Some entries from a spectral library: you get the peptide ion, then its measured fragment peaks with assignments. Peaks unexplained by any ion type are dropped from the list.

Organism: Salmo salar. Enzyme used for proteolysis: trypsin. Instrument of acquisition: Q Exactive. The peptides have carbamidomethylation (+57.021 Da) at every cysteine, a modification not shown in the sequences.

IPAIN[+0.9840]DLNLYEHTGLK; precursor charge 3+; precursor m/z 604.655
847.4282, 1.000 y7;
169.0967, 0.832 internal-PA;
684.3673, 0.569 y6;
555.3235, 0.480 y5;
512.2337, 0.467 internal-PAIN[+0.9840]D;
625.3183, 0.397 b6;
282.1800, 0.390 b3;
418.2648, 0.371 y4;
960.5143, 0.371 y8;
852.4439, 0.261 b8;
1417.6982, 0.226 y12;
1074.5568, 0.225 y9;
183.1488, 0.219 a2;
344.1439, 0.217 internal-IN[+0.9840]D;
666.3557, 0.197 y6-H2O;
201.1229, 0.195 y4-NH3²⁺;
228.1339, 0.195 internal-LN;
709.3451, 0.181 y12²⁺;
317.2174, 0.163 y3;
537.3131, 0.142 y5-H2O;
397.2092, 0.134 internal-PAIN[+0.9840];
829.4143, 0.118 y7-H2O;
409.2183, 0.108 internal-HTGL
Match probability: 90%